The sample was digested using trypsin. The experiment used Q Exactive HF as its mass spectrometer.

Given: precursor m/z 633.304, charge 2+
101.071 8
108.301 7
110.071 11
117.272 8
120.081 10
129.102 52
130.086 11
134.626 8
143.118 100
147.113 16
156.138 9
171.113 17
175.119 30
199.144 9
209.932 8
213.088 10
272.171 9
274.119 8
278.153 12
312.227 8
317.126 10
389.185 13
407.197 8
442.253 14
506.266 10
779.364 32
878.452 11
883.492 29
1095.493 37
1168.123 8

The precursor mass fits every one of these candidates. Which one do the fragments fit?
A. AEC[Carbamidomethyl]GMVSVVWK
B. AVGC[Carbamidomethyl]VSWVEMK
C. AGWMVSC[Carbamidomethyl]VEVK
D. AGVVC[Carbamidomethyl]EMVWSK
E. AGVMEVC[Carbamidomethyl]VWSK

B. Matched b and y fragment ions: 1 for A, 8 for B, 1 for C, 2 for D and 1 for E.

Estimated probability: 99%
Matched peaks: a2+ 143.118 | y1-H2O+ 129.102 | y9+ 1095.493 | y6+ 779.364 | b2+ 171.113 | y1+ 147.113 | y3-H2O+ 389.185 | y2+ 278.153 | y1-NH3+ 130.086 | y7+ 878.452 | y4+ 506.266 | int. VGC[Carbamidomethyl] 317.126 | int. SW 274.119 | y3+ 407.197